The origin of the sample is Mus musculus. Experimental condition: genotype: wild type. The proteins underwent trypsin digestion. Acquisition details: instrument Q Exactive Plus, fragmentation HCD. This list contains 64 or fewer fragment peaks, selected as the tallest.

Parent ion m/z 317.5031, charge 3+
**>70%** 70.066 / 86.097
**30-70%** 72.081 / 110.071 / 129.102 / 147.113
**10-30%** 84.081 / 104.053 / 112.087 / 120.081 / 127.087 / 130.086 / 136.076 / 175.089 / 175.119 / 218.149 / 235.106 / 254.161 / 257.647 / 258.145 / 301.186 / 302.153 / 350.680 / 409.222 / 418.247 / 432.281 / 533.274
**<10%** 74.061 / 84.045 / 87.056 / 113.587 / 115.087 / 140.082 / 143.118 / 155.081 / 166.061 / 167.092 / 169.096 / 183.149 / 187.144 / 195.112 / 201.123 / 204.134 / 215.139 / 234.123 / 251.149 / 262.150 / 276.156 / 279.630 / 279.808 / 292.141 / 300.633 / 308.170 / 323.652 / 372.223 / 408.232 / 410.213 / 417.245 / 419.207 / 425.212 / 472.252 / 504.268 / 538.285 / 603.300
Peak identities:
  175.119 y1
  262.150 y2
  409.222 y3
  603.300 y4
  302.153 y4^2
  350.680 y5^2
  234.123 y5^3
  419.207 y6^2
  279.808 y6^3
  251.149 b2
  70.066 imm. P
  86.097 imm. L/I
  110.071 imm. H
  112.087 imm. R-NH3
  120.081 imm. F
Best hit: LHPH(+57.02)FSR
Estimated probability: 0.75